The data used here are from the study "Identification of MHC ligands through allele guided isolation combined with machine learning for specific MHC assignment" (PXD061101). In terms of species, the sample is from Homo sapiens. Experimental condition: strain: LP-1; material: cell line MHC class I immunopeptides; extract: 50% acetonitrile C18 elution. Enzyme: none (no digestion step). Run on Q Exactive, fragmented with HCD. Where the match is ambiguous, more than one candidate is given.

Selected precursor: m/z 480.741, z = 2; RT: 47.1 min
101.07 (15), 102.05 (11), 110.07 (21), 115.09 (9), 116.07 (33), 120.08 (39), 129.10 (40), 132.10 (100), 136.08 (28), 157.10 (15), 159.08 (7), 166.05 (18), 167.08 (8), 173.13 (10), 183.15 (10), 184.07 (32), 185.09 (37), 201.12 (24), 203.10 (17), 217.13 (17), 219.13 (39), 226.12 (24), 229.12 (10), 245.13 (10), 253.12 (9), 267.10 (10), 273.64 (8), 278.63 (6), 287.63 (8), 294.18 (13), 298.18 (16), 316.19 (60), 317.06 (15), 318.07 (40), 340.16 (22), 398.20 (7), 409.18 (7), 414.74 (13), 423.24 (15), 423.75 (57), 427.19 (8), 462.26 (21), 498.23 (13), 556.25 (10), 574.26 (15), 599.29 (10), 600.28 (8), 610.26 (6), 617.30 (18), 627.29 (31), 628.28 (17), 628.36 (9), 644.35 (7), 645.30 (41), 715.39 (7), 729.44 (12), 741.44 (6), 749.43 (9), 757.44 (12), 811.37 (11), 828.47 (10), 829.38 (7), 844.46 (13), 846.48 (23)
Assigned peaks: 132.10 (y1) | 219.13 (y2) | 316.19 (y3) | 245.13 (b2) | 574.26 (b5) | 645.30 (b6) | 829.38 (b8) | 201.12 (y2-H2O) | 298.18 (y3-H2O) | 556.25 (b5-H2O) | 627.29 (b6-H2O) | 811.37 (b8-H2O) | 217.13 (a2) | 617.30 (a6) | 340.16 (internal PQN) | 427.19 (internal PQNS) | 498.23 (internal PQNSA) | 101.07 (Imm-Q) | 120.08 (Imm-F)
Best candidate: FPQNSAPSL (prob. 0.99)
Molecular formula: C43H65N11O14; Calculated monoisotopic mass: 959.4712 Da; Intensity explained: 41%; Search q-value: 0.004; Source protein: DnaJ homolog subfamily C member 30, mitochondrial (DNAJC30, Q96LL9); Organism: Homo sapiens; Observed mass: 959.467 Da